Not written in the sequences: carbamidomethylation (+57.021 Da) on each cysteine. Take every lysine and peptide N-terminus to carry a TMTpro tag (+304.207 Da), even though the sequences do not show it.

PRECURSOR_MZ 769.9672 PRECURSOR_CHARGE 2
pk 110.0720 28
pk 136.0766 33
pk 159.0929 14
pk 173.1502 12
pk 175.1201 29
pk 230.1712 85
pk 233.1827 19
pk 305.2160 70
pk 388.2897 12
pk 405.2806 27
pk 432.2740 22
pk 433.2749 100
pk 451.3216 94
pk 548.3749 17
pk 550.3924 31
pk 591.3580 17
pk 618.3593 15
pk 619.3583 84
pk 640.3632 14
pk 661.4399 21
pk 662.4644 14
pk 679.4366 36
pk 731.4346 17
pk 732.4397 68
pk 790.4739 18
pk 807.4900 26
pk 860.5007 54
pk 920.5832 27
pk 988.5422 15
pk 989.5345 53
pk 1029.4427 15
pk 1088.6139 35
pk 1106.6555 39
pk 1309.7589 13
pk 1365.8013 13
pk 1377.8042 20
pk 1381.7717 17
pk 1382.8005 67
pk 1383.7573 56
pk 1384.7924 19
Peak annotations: 451.3216 y1, 550.3924 y2, 679.4366 y3, 807.4900 y4, 920.5832 y5, 1106.6555 y6, 433.2749 b1, 619.3583 b2, 732.4397 b3, 860.5007 b4, 989.5345 b5, 1088.6139 b6, 790.4739 y4-NH3, 405.2806 a1, 591.3580 a2, 159.0929 imm W, 305.2160 cleaved tag
ID: QWLQEVK
Confidence in the match: almost certain
Formula: C59[13C]14H117N13[15N]4O18 | Monoisotopic mass: 1537.9114 Da | Intensity explained: 58% | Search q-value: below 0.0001 | Protein match: Aspartate aminotransferase, mitochondrial (Got2, P05202) | Taxon: Mus musculus

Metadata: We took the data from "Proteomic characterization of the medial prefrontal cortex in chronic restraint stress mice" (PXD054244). Taxon: Mus musculus. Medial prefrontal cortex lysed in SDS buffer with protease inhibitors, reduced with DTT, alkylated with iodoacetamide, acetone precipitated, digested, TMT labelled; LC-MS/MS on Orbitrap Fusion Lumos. The sample: material: medial prefrontal cortex. Peptides were produced with trypsin as the protease. MS instrument: Orbitrap Fusion Lumos.